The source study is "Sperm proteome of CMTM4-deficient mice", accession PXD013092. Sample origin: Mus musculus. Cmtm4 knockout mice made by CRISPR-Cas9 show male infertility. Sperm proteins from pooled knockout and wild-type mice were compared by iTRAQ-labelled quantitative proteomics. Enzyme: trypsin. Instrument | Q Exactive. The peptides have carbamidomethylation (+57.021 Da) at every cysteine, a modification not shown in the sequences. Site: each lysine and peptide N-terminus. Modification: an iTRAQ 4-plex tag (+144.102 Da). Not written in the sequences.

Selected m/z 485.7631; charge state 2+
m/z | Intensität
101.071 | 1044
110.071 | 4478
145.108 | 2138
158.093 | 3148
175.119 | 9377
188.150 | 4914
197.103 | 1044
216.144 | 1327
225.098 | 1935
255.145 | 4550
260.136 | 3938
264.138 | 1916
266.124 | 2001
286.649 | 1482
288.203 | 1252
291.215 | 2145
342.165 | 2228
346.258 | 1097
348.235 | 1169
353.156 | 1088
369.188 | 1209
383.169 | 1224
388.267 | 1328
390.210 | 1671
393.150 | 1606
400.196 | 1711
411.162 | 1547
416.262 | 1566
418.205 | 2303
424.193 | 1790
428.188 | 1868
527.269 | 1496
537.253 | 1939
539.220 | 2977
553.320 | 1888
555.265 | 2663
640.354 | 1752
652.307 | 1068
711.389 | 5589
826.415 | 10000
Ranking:
1) DASHQIR: secure
Modified residues: only the fixed ones; Formula: C37[13C]3H67N14[15N]O13; Monoisotopic mass: 969.5114 Da; Matched intensity: 58%; Bond coverage: 6 of 6; Protein: Tektin-2 (Tekt2, Q922G7); Position in protein: 33-39; Taxon: Mus musculus; Neutral mass: 969.512 Da
Peak labels: 101.071 [imm. Q], 110.071 [imm. H], 145.108 [tag ion], 158.093 [y(1)-NH3], 175.119 [y(1)], 197.103 [SH-CO internal], 225.098 [SH internal], 260.136 [b(1)], 266.124 [HQ internal], 288.203 [y(2)], 342.165 [b(5)++], 353.156 [SHQ internal], 390.210 [a(3)], 400.196 [b(3)-H2O], 416.262 [y(3)], 418.205 [b(3)], 424.193 [ASHQ internal], 527.269 [a(4)], 537.253 [b(4)-H2O], 553.320 [y(4)], 555.265 [b(4)], 640.354 [y(5)], 711.389 [y(6)]